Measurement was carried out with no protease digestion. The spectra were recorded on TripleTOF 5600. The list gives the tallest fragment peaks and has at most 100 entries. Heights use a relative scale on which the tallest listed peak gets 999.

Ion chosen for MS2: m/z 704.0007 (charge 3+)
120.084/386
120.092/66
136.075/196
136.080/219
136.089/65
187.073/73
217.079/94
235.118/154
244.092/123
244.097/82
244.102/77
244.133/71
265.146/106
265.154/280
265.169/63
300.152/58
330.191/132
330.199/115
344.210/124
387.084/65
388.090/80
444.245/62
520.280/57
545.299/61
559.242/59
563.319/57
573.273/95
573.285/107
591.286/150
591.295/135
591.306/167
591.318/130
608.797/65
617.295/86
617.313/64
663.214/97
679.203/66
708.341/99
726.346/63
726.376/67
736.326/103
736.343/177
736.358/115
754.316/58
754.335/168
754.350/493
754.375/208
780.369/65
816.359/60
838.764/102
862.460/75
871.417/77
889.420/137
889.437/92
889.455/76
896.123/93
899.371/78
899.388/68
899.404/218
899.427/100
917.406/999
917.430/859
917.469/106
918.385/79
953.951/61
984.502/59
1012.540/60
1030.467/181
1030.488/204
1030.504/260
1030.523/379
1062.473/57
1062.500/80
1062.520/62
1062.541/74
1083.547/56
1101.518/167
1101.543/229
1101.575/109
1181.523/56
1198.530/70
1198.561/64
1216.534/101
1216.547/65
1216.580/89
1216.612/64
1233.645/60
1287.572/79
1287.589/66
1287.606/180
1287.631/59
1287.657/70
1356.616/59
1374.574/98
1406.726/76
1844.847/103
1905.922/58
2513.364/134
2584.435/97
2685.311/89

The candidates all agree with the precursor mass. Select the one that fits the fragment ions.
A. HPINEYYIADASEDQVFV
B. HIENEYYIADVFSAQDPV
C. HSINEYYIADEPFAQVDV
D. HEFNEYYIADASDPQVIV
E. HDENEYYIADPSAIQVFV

A = HPINEYYIADASEDQVFV.

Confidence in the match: 99%
Identified fragments: 136.075 -> Imm-Y, 235.118 -> b2, 265.154 -> y2, 300.152 -> int(IAD), 330.191 -> b3-H2O, 573.273 -> b5-H2O, 591.286 -> b5, 608.797 -> b10++, 617.295 -> int(PINEY), 736.343 -> b6-H2O, 736.358 -> y6, 754.350 -> b6, 889.420 -> a7, 899.404 -> b7-H2O, 917.406 -> b7, 1030.504 -> b8, 1062.473 -> y10-H2O, 1083.547 -> b9-H2O, 1101.543 -> b9, 1198.561 -> b10-H2O, 1216.547 -> b10, 1287.606 -> b11, 1356.616 -> y12